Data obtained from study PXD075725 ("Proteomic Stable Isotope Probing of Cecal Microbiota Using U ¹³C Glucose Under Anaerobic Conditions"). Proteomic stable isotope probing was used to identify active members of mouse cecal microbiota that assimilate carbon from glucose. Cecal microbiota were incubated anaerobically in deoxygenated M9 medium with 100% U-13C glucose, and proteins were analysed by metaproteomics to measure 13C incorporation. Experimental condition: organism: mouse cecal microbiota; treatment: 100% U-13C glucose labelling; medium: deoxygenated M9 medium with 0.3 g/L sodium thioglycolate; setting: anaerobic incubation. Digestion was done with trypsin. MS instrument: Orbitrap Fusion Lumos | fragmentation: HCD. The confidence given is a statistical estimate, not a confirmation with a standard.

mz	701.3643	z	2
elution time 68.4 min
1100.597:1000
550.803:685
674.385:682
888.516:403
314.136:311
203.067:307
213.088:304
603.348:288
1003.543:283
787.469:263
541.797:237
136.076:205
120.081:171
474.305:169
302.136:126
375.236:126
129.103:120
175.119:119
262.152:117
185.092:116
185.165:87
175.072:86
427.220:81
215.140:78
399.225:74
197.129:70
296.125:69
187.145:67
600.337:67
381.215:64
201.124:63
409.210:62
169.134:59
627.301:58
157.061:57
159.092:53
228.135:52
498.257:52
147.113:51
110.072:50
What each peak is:
169.134 int(VP-CO)
175.072 a(2)
175.119 y(1)
185.092 int(PD-CO)
187.145 int(TL-CO)
197.129 int(VP)
201.124 int(LS)
203.067 b(2)
213.088 int(PD)
215.140 int(TL)
262.152 y(2)
296.125 int(PDT-H2O)
302.136 b(3)
314.136 int(PDT)
375.236 y(3)
427.220 int(PDTL)
474.305 y(4)
498.257 int(PDTLA)
541.797 y(10)-H2O 2+
550.803 y(10) 2+
600.337 y(11) 2+
603.348 y(5)
627.301 int(PDTLAE)
674.385 y(6)
787.469 y(7)
888.516 y(8)
1003.543 y(9)
1100.597 y(10)
Suggested sequence: SDVPDTLAEVLSR
Match probability: 0.99
Modified residues: none; Formula: C59H100N16O23; Precursor error: -0.5 ppm; Intensity explained: 86%; Cleavages seen: 11 of 12; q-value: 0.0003; Residues whose order the peaks leave open: S1-D2